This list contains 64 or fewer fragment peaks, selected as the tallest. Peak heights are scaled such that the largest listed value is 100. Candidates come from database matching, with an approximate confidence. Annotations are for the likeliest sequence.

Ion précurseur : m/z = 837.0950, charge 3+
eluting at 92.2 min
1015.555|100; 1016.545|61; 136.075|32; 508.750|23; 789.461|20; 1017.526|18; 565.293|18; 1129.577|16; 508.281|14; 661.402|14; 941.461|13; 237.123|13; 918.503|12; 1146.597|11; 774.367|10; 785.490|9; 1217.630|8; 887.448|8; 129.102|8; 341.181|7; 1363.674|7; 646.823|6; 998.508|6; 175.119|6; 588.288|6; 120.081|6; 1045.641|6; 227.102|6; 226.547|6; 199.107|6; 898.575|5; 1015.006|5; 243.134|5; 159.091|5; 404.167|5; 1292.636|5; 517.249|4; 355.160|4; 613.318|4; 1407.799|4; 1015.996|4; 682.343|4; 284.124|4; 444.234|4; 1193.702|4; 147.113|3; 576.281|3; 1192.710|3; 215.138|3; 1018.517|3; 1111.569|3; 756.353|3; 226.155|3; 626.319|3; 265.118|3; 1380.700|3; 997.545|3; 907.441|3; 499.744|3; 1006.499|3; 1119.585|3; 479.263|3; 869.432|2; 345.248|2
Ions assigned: y9 = 1015.555, imm. Y = 136.075, b8^2+ = 508.750, y7 = 789.461, b9^2+ = 565.293, b9 = 1129.577, y9^2+ = 508.281, y5 = 661.402, y8 = 918.503, y10 = 1146.597, b6 = 774.367, y11 = 1217.630, b7 = 887.448, b11 = 1363.674, b10^2+ = 646.823, y1 = 175.119, b5 = 588.288, int. PE = 227.102, int. PE-28 = 199.107, int. IE = 243.134, imm. W = 159.091, b3 = 404.167, b10 = 1292.636, b4 = 517.249, int. PEGA = 355.160, b11^2+ = 682.343, int. PEG = 284.124, b7^2+ = 444.234, int. IE-28 = 215.138, b9-18 = 1111.569, b6-18 = 756.353, y12 = 1380.700, y9-18 = 997.545, b8-18^2+ = 499.744
Suggested sequence: EHHIAWIELYAMPEGAPYILR
P(correct): 99%
Modifications: none
Molecular formula: C118H173N29O30S
Theoretical neutral mass: 2508.2624 Da
Precursor mass error: +0.3 ppm
Intensity explained: 64%
Protein: Desulfoferrodoxin ferrous iron-binding domain protein (Ferpe_0521, H9UAW6)
Residues whose order the peaks leave open: E1-H3, G15-A16, P17-L20

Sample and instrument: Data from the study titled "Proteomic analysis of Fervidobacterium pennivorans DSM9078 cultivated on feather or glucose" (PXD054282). organism=Fervidobacterium pennivorans DSM 9078. Sample conditions: strain: DSM 9078; genome: CP003260. Cleaved with trypsin. Analysis was carried out on Orbitrap Exploris 480.